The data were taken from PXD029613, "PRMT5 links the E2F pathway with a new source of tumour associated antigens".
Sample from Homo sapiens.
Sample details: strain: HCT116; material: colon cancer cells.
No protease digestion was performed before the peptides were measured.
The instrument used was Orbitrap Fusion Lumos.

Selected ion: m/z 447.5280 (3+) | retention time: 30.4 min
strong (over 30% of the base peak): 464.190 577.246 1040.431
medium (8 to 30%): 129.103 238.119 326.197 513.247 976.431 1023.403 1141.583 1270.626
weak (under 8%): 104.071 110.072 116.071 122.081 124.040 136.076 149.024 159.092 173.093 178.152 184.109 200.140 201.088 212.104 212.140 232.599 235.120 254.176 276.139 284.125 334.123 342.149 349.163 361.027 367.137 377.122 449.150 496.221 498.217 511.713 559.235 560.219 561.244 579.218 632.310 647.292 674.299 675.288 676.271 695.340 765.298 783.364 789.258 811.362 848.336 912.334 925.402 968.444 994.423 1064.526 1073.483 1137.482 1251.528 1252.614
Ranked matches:
  KM[Oxidation]WDPHNDPNA 0.99
Theoretical neutral mass: 1339.5615 Da; Precursor error: +0.5 ppm; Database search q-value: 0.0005; Source protein: U1 small nuclear ribonucleoprotein 70 kDa (SNRNP70, P08621); Organism: Homo sapiens; Precursor neutral mass: 1339.562 Da
What each peak is:
ion	m/z
b2	276.139
b4	577.246
b5	674.299
b6	811.362
b7	925.402
b8	1040.431
b9	1137.482
b10	1251.528
y3-NH3	284.125
b2-CH4SO	212.140
b4-CH4SO	513.247
b4-H2O	559.235
b4-NH3	560.219
b8-CH4SO	976.431
b8-NH3	1023.403
b8-H2O^2	511.713
b9-CH4SO	1073.483
a6	783.364
PN-CO internal	184.109
PN internal	212.104
PH internal	235.120
M[Oxidation]W internal	334.123
PHN internal	349.163
HND internal	367.137
M[Oxidation]WD internal	449.150
DPHN internal	464.190
PHNDP internal	561.244
PHNDPN internal	675.288
imm(H)	110.072
imm(W)	159.092